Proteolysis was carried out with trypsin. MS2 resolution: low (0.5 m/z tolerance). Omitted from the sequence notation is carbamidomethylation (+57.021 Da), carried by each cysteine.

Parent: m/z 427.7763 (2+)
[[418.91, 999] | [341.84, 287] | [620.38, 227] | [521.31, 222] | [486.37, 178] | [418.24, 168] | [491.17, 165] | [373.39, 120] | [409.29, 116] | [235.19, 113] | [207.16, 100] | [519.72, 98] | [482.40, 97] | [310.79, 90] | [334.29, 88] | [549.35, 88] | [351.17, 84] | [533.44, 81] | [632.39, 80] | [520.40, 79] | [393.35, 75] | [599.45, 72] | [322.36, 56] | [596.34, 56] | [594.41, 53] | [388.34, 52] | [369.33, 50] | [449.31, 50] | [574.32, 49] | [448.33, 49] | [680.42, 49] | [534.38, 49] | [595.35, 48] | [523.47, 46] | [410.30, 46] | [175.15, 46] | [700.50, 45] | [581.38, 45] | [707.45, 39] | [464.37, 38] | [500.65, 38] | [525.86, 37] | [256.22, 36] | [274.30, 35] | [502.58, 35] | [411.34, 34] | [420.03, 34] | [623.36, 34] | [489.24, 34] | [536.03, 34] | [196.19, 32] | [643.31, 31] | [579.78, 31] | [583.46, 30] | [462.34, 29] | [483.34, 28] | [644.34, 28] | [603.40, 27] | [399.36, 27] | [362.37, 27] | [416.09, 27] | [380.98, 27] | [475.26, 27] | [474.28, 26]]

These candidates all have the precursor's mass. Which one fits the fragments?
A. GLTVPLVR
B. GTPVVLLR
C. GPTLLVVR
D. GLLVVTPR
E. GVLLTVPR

Option C.

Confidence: 0.99
Labelled peaks: 175.15 y1; 274.30 y2; 373.39 y3; 486.37 y4; 599.45 y5; 700.50 y6; 369.33 b4; 482.40 b5; 581.38 b6; 680.42 b7; 464.37 b5-H2O; 351.17 b4-H2O or y6++; 418.91 precursor-H2O++; 483.34 b5 isotope